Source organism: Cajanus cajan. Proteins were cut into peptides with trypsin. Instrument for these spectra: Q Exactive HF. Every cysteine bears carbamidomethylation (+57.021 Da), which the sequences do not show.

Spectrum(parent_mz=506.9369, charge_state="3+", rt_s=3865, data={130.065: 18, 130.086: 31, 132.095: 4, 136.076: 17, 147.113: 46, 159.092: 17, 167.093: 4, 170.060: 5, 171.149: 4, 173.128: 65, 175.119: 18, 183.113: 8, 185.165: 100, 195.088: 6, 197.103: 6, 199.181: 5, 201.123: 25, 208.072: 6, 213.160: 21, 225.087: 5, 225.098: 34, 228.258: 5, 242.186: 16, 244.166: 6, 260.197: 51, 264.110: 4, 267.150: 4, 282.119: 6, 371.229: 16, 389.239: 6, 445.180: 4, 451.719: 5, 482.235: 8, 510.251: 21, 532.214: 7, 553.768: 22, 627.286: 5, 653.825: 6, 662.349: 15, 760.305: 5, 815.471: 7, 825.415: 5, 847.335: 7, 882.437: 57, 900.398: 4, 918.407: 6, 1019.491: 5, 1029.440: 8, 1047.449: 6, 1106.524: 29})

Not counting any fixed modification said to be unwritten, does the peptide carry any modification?
Modifications to report: none.

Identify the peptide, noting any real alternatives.
IVTVSHGYSWELK 0.99

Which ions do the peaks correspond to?
130.086  y1-NH3
136.076  Imm-Y
147.113  y1
159.092  Imm-W
167.093  int. HG-CO
173.128  int. VT-CO
183.113  int. VT-H2O
185.165  a2
195.088  int. HG
197.103  int. SH-CO
201.123  int. VT
213.160  b2
225.098  int. SH
242.186  y2-H2O
260.197  y2
264.110  int. SHG-H2O
282.119  int. SHG
371.229  y3-H2O
389.239  y3
445.180  int. SHGY
510.251  y8(2+)
553.768  y9(2+)
653.825  y11(2+)
662.349  y5
825.415  y6
882.437  y7
1019.491  y8
1106.524  y9

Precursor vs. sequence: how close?
+0.7 ppm, based on a calculated m/z of 506.9366.

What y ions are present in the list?
y1, y2, y3, y5, y6, y7, y8, y9 and y11.